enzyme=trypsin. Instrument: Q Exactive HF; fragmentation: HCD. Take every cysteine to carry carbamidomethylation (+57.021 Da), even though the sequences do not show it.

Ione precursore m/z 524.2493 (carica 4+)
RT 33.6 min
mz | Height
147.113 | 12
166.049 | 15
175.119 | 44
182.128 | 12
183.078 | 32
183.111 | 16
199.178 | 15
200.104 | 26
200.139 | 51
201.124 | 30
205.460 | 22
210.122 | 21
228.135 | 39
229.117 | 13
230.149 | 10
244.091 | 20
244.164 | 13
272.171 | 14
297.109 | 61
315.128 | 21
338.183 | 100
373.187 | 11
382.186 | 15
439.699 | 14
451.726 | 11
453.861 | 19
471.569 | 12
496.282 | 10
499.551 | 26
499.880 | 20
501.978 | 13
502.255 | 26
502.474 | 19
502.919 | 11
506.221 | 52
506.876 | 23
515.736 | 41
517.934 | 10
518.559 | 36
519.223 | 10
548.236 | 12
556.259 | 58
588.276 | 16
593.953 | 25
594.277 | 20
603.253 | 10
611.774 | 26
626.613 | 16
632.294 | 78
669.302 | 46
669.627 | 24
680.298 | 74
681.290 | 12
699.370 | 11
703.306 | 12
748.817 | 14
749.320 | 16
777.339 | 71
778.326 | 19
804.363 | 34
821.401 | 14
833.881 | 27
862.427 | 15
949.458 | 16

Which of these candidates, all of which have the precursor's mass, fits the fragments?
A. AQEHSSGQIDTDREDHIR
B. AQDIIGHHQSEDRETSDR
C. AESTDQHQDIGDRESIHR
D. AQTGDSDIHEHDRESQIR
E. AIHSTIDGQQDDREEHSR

B fits best. Matched b and y ion counts: 3 for A, 16 for B, 1 for C, 3 for D and 1 for E.

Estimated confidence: secure, 99%
Peak identities:
  175.119 y1
  183.078 b2-NH3
  200.104 b2
  315.128 b3
  373.187 y6-H2O(2+)
  382.186 y6(2+)
  439.699 y7(2+)
  453.861 y11(3+)
  499.551 y12(3+)
  518.559 y13(3+)
  556.259 y14(3+)
  593.953 y15(3+)
  603.253 y10-NH3(2+)
  611.774 y10(2+)
  632.294 y16(3+)
  680.298 y11(2+)
  748.817 y12(2+)
  749.320 y12(2+) 13C
  777.339 y13(2+)
  833.881 y14(2+)